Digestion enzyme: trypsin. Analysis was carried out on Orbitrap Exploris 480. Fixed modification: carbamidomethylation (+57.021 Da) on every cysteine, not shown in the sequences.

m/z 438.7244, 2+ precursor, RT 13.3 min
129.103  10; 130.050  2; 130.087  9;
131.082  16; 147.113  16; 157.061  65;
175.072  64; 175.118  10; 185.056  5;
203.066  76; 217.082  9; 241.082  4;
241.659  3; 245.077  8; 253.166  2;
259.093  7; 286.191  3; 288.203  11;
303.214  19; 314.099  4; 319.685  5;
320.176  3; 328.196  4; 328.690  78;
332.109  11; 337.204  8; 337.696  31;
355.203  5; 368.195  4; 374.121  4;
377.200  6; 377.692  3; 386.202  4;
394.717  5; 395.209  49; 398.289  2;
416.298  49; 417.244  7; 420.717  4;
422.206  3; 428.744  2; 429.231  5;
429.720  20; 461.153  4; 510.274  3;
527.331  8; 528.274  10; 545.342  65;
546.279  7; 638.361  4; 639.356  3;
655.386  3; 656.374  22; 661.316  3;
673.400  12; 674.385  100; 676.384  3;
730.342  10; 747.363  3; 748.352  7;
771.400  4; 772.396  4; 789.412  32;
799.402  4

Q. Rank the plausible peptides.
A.
  SDQ(deam)ELRK (confidence 0.99)

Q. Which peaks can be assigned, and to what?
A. 147.113 -> y1+, 303.214 -> y2+, 416.298 -> y3+, 545.342 -> y4+, 674.385 -> y5+, 337.696 -> y5++, 789.412 -> y6+, 395.209 -> y6++, 203.066 -> b2+, 332.109 -> b3+, 461.153 -> b4+, 730.342 -> b6+, 129.103 -> y1-H2O+, 130.087 -> y1-NH3+, 286.191 -> y2-NH3+, 398.289 -> y3-H2O+, 527.331 -> y4-H2O+, 656.374 -> y5-H2O+, 328.690 -> y5-H2O++, 771.400 -> y6-H2O+, 386.202 -> y6-H2O++, 185.056 -> b2-H2O+, 314.099 -> b3-H2O+, 175.072 -> a2+, 429.720 -> precursor-H2O++, 217.082 -> internal DQ(deam)-CO, 241.082 -> internal Q(deam)E-H2O, 245.077 -> internal DQ(deam), 259.093 -> internal Q(deam)E, 374.121 -> internal DQ(deam)E

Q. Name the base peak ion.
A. The annotation at m/z 674.385 is y5+, which stands for the last 5 residues (QELRK), charge 1+.